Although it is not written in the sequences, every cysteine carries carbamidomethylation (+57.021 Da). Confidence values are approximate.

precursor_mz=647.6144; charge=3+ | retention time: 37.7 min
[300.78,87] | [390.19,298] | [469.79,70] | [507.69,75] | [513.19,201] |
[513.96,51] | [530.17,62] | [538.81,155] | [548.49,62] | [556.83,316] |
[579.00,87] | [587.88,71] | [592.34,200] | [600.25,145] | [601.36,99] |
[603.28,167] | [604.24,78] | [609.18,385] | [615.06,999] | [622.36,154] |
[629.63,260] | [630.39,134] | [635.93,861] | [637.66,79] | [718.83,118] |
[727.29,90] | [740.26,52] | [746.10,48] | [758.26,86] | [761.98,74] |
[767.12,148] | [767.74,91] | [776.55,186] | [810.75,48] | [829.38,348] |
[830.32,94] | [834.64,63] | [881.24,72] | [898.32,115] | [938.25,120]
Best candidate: SRS[Phospho]FSLASSGNS[Phospho]PISQR
Est. probability: 55%
Other possibilities: S[Phospho]RSFSLASSGNS[Phospho]PISQR (confidence 20%); SRSFS[Phospho]LASSGNS[Phospho]PISQR (confidence 20%)
Protein: Oxysterol-binding protein-related protein 11 (Osbpl11, Q8CI95)
Protein's organism: Mus musculus
Precursor neutral mass: 1939.821 Da
Fragment assignments for the leading candidate:
y5^2 300.78
y3 390.19
y8^2 469.79
y10-H3PO4^2 507.69
y9^2 513.19
a4 530.17
b11-H3PO4^2 538.81
y10^2 556.83
b11^2 587.88
y11^2 592.34
y5 600.25
parent-H3PO4^3 615.06
b12-H3PO4^2 622.36
b14-H3PO4^2 727.29
b6-H2O 740.26
b6 758.26
y6 or b14-H2O^2 767.12
b14^2 776.55
b15-H2O^2 810.75
b7 829.38
b7 13C 830.32
b16-H3PO4^2 834.64
y7 881.24
b8-H2O 898.32
y8 938.25

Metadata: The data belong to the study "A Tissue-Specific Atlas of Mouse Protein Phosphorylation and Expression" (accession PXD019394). Taxon: Mus musculus. Experimental condition: run type: fraction series; material: testis; extract: phosphopeptides, SCX-IMAC enrichment; fraction: 6. Digest: trypsin. Instrument used: LTQ Orbitrap. Fragmentation used: CID. Expect fragment mass errors of up to 0.5 m/z.